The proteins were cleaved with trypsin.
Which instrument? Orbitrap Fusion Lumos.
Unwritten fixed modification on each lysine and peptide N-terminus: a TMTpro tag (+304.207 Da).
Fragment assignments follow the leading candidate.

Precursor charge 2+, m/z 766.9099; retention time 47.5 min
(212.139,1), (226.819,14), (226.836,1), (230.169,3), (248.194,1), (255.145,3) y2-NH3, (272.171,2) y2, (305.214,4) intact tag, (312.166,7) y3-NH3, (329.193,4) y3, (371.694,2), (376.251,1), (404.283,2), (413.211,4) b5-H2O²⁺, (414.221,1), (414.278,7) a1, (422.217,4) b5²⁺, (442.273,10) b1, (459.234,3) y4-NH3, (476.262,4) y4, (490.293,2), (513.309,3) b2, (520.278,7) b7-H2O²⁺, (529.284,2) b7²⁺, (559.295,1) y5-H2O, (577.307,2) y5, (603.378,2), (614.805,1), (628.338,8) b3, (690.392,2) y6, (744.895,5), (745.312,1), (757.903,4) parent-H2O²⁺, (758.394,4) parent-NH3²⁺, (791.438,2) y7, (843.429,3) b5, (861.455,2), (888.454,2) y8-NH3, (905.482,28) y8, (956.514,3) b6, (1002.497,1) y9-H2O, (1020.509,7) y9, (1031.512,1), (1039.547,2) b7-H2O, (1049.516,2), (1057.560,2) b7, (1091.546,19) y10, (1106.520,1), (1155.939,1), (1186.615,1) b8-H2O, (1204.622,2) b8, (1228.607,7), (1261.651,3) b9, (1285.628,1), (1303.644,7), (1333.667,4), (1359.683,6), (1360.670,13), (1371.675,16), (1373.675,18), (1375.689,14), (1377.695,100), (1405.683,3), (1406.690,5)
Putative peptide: HADNTLTFGPR - 99%
Calculated mass: 1531.8068 Da; Precursor mass error: -1.0 ppm; Bond coverage: 9 of 10; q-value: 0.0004; Observed mass: 1531.805 Da; Order not fixed by the main ion series: P10-R11